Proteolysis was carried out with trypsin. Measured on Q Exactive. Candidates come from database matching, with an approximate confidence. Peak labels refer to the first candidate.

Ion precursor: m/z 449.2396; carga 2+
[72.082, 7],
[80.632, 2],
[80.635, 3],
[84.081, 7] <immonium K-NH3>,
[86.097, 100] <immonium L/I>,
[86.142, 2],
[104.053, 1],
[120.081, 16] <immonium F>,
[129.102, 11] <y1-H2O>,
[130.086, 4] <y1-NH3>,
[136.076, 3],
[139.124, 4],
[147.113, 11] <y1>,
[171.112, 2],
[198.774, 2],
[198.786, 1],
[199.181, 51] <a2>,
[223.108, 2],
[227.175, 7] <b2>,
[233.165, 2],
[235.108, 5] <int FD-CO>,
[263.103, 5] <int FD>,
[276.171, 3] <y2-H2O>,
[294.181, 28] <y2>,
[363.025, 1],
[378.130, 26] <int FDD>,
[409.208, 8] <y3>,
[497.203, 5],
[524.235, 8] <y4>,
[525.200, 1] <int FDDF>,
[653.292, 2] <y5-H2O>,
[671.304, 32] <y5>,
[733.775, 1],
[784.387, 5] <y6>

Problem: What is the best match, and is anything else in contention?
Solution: LIFDDFK
ID confidence: 99%

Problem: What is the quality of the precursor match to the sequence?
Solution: The theoretical value, m/z 449.2395, yields a relative error of +0.3 ppm.

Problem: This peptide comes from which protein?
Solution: Uncharacterized protein (FUT82_03575, A0AAE6M774, Treponema phagedenis), residues 352 to 358.

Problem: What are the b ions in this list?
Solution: b2.

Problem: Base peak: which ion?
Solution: The identity of the m/z 86.097 peak is immonium L/I: the immonium ion of leucine or isoleucine.